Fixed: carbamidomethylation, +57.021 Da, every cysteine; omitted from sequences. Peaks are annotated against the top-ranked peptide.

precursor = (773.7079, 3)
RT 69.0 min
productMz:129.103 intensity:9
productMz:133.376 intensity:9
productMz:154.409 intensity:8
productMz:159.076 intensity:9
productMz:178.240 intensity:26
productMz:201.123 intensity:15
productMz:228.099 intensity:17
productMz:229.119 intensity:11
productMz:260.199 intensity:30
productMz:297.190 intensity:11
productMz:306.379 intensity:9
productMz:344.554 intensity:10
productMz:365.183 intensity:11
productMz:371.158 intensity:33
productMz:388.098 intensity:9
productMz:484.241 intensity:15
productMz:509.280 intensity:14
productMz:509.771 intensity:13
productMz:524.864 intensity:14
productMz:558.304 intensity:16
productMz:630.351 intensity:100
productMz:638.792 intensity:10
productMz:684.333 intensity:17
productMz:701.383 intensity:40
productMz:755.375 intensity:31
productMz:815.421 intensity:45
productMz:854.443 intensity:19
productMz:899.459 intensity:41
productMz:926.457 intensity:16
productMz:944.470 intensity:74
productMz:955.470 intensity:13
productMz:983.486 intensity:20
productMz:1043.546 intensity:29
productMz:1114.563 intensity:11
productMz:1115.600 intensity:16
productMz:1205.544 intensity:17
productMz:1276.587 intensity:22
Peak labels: 260.20 -> y2 +IK, 630.35 -> y6, 701.38 -> y7 +A, 815.42 -> y8 +N, 944.47 -> y9 +E, 1043.55 -> y10 +V, 1114.56 -> y11 +A, 899.46 -> y19++, 159.08 -> b2 +GT, 1205.54 -> b13, 1276.59 -> b14 +A, 638.79 -> b14++, 129.10 -> y1-H2O, 926.46 -> y9-H2O, 955.47 -> y20-NH3++, 228.10 -> b3-H2O, 201.12 -> VE-CO internal, 229.12 -> VE internal, 297.19 -> PAK internal, 371.16 -> PSAD internal, 484.24 -> PSADI internal
Shortlist: {"GTSFEPAKEGGSGAVENAPSADIK": "fairly high"}
PTMs: none | Molecular formula: C98H155N27O38 | Calculated monoisotopic mass: 2318.1026 Da | Bond coverage: 9 of 23 | Neutral mass: 2318.102 Da | Residues whose order the peaks leave open: G1-T2, S3-E5, P6-G13, P19-D22, I23-K24

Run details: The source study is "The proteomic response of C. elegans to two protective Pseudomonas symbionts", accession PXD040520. The origin of the sample is Caenorhabditis elegans. Sample conditions: material: whole body; genotype: wild type; treatment: Escherichia coli OP50 (control); time: 12 h post L4 (young adult); medium: peptone-free medium plates. The protease here was trypsin. MS instrument: Orbitrap Fusion Lumos | fragmentation: HCD.